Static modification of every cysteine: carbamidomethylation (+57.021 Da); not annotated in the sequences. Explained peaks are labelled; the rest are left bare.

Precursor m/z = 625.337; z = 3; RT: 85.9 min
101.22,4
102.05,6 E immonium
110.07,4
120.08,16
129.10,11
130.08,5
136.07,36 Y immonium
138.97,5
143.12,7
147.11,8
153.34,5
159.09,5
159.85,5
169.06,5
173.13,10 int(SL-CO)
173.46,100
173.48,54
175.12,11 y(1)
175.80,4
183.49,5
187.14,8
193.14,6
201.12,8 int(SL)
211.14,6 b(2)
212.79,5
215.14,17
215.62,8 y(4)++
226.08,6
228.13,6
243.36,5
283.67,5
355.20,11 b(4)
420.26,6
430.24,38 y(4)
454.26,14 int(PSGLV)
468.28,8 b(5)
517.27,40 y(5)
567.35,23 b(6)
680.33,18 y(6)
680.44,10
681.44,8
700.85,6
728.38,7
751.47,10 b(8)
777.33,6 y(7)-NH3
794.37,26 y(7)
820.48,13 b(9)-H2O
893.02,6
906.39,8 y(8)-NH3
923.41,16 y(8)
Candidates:
* LPSGLVIASLENYSPASR, probability 99%
Modified residues: none | Calculated monoisotopic mass: 1872.9945 Da | Explained intensity: 48% | Bonds covered: 11 of 17 | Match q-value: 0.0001 | Stretches of unproven order: L1-P2, S3-G4, I7-A8, S9-L10, P15-S17

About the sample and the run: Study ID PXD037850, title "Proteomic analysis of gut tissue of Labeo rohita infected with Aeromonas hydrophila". The analysed material came from Labeo rohita. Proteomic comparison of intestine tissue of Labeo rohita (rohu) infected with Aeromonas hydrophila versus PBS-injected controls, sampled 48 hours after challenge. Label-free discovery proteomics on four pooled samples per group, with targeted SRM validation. Recorded for this sample: material: intestine tissue; treatment: vehicle (PBS injection); time: 48 hours post infection. Proteins were digested with trypsin. The peptide ions were fragmented by HCD; the mass spectrometer was Orbitrap Fusion.